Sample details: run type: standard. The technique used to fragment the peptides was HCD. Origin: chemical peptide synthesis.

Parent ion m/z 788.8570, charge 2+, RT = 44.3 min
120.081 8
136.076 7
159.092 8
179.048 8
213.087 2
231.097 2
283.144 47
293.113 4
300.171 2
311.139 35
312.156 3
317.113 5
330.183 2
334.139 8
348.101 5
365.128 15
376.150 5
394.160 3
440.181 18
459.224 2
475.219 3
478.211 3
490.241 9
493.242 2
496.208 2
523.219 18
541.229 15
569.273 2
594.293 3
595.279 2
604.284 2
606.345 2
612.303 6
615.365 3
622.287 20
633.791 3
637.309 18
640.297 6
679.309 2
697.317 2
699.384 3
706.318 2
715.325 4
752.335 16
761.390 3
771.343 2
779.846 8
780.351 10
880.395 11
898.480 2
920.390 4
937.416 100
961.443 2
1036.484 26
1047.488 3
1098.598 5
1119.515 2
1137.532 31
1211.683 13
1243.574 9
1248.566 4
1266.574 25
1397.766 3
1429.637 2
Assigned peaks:
y2 +WE 334.14
y3 +R 490.24
y4 +F 637.31
y5 +D 752.34
y6 +Q 880.40
y7 +G 937.42
y8 +V 1036.48
y9 +T 1137.53
y9(2+) 569.27
y10 +E 1266.57
y10(2+) 633.79
b2 +FY 311.14
b3 +E 440.18
b4 +T 541.23
b5 +V 640.30
b6 +G 697.32
b10 1243.57
b10(2+) 622.29
b11(2+) +W 715.33
y7-17 920.39
y9-18 1119.52
y10-18 1248.57
b4-18 523.22
b6-18 679.31
a2 283.14
a5 612.30
precursor-18(2+) 779.85
precursor-17(2+) 780.35
internal-ET-18 213.09
internal-ET 231.10
internal-YE 293.11
internal-YET-18 376.15
internal-YET 394.16
imm F 120.08
imm Y 136.08
imm W 159.09
Top candidate: FYETVGQDFRWE 99%
Modified residues: none; Chemical formula: C74H97N17O22; Bonds covered: 10 of 11; Residues the ladder does not order: F1-Y2